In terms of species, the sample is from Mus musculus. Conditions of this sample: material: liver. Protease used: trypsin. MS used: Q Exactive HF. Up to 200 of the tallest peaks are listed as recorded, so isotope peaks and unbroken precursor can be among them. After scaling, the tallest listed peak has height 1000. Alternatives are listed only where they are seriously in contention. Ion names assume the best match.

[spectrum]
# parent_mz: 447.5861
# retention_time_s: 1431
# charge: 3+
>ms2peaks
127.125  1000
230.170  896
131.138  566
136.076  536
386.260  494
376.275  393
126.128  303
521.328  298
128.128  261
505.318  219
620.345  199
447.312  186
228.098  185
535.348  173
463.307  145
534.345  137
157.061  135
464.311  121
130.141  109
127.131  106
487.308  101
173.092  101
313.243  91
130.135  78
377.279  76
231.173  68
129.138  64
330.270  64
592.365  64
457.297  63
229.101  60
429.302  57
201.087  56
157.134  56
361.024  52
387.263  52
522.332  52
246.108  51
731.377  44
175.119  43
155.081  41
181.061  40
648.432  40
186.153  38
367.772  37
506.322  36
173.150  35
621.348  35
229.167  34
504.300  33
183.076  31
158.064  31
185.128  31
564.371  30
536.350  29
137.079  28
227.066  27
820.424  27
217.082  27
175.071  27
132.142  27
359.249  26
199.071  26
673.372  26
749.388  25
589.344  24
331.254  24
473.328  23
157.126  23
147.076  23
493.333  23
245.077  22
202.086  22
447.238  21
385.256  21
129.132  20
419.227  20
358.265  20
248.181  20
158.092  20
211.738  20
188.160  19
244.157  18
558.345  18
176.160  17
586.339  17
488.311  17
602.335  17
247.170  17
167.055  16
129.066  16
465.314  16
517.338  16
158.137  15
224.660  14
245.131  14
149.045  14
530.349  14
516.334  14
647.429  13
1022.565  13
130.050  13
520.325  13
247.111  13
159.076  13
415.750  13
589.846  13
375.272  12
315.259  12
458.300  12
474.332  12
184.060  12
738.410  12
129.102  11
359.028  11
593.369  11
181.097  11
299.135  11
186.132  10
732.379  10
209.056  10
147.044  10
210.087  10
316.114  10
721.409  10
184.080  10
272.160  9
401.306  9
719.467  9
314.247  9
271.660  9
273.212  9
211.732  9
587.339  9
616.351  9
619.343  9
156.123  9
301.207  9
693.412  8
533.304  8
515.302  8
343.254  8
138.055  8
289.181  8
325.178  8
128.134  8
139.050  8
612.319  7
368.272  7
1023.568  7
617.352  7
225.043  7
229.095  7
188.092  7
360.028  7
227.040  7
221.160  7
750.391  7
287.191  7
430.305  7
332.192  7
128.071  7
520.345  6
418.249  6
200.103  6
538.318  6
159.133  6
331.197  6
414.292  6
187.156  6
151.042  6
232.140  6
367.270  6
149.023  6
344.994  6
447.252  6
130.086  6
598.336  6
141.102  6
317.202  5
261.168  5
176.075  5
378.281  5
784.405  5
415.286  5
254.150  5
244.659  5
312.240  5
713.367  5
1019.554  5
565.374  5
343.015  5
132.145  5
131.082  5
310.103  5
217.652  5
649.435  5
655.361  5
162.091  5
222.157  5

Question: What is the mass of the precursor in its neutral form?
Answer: 1339.736 Da; that is (m/z − 1.00728) times 3.

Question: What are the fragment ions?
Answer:
376.28 y1 +K[TMT6plex]
505.32 y2 +E
620.35 y3 +D
749.39 y4 +E
820.42 y5 +A
589.34 y6++ +K[TMT6plex]
521.33 b2 +YK[TMT6plex]
261.17 b2++
592.37 b3 +A
721.41 b4 +E
358.27 y1-H2O
359.25 y1-NH3
487.31 y2-H2O
244.16 y2-H2O++
602.34 y3-H2O
731.38 y4-H2O
504.30 b2-NH3
493.33 a2
564.37 a3
693.41 a4
316.11 int(AED)
558.35 int(K[TMT6plex]AE)
673.37 int(K[TMT6plex]AED)
136.08 immonium Y
230.17 cleaved tag
126.13 reporter
127.13 reporter
127.13 reporter
128.13 reporter
128.13 reporter
129.13 reporter
129.14 reporter
130.14 reporter
130.14 reporter
131.14 reporter
132.14 reporter M+1
137.08 immonium Y M+1
231.17 cleaved tag M+1
244.66 y2-H2O++ M+1
377.28 y1 M+1
378.28 y1 M+2
488.31 y2-H2O M+1
506.32 y2 M+1
522.33 b2 M+1
565.37 a3 M+1
589.85 y6++ M+1
593.37 b3 M+1
621.35 y3 M+1
732.38 y4-H2O M+1
750.39 y4 M+1

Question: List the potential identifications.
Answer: YK[TMT6plex]AEDEK[TMT6plex], probability 99%

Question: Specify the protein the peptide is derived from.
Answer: Heat shock cognate 71 kDa protein (Hspa8, P63017), residues 525 to 531.